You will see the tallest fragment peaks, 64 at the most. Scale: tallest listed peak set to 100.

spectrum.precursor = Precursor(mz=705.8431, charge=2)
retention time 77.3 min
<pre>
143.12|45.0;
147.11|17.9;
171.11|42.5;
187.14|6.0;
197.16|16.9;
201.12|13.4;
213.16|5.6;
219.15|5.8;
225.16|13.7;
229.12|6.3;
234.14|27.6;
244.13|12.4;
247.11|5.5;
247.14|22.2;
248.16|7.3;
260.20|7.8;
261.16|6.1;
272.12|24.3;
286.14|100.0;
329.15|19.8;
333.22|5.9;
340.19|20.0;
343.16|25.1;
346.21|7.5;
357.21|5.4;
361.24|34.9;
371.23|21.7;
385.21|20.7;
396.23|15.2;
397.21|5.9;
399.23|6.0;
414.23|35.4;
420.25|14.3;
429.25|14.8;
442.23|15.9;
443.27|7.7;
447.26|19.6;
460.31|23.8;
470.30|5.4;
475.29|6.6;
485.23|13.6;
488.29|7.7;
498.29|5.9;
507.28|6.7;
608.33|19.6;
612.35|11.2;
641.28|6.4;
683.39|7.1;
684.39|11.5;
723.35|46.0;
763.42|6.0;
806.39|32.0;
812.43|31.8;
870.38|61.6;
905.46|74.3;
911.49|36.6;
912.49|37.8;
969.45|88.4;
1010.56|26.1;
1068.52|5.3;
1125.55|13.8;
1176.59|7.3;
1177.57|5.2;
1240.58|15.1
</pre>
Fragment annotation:
y1: 147.11
y2: 234.14
y3: 333.22
y4: 420.25
y5: 507.28
y6: 608.33
y7: 723.35
y8: 870.38
y9: 969.45
y9++: 485.23
y10: 1068.52
y11: 1125.55
y12: 1240.58
b2: 171.11
b3: 286.14
b4: 343.16
b5: 442.23
y8-CH4SO: 806.39
y9-CH4SO: 905.46
a2: 143.12
a5: 414.23
internal-LD-CO: 201.12
internal-LD: 229.12
internal-VM[+15.9949]: 247.11
internal-DGV: 272.12
internal-LDGV: 385.21
Candidate sequences:
1) GLDGVVM[+15.9949]DTSSVSK: near certain
Modified residues: oxidation on M7
Calculated mass: 1409.6708 Da
Error: +0.6 ppm
Matched intensity: 60%
Bond coverage: 12 of 13
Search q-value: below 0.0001
From protein: Citrate synthase (B9G79_06715, A0A1Z3N722)
Taxon: Bdellovibrio bacteriovorus
Neutral mass: 1409.672 Da
Likely also present: LGDIVVEAHNITK (2+, m/z 704.89): y2 248.16, y3 361.24, b4 399.23, y4 475.29, b5 498.29, y5 612.35, y7 812.43, y8 911.49, y9 1010.56

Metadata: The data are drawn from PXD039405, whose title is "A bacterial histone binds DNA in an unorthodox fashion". Conditions of this sample: organism: Bdellovibrio bacteriovorus; material: cells; extract: whole cell extract; method: Q Exactive, HCD, 120 min gradient. Digestion protease: trypsin. Fragment ions were generated by HCD.